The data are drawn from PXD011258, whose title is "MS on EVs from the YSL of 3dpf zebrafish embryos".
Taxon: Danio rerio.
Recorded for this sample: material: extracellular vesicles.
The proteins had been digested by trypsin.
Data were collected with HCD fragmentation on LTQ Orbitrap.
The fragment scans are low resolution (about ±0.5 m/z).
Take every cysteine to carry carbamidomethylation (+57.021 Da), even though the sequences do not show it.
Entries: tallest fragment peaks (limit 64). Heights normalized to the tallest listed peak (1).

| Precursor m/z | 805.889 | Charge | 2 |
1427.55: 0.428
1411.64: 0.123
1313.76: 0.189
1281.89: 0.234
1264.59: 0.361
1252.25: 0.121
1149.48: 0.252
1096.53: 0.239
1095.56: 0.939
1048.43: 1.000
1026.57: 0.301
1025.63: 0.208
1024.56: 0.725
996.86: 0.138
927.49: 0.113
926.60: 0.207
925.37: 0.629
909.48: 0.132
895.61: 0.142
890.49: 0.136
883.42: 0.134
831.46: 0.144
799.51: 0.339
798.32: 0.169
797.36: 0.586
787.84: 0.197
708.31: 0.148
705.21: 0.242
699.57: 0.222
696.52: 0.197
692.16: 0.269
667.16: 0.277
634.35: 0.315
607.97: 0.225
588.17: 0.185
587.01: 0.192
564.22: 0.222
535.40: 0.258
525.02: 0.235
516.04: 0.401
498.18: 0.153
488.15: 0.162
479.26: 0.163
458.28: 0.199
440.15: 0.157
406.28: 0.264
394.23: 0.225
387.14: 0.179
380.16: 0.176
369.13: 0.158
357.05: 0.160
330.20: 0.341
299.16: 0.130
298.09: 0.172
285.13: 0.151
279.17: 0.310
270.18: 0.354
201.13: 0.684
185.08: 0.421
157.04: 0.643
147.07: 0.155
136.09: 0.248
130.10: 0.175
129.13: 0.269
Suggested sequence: AEEWAVQYVETSAK, 0.99
Calculated mass: 1609.7624 Da
Share of listed intensity explained: 34%
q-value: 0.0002
Protein match: small monomeric GTPase (ralba, Q6DC92)
Residues: 147-160
Residues the ladder does not order: A1-E2, Q7-Y8, T11-A13
Labelled peaks: y1-H2O (129.13), Y immonium (136.09), y1 (147.07), b2 (201.13), b3 (330.20), y4 (406.28), a4 (488.15), b4-H2O (498.18), b4 (516.04), y5 (535.40), y6 (634.35), y8 (925.37), y9 (1024.56), y9 isotope (1025.63), y10 (1095.56), y10 isotope (1096.53)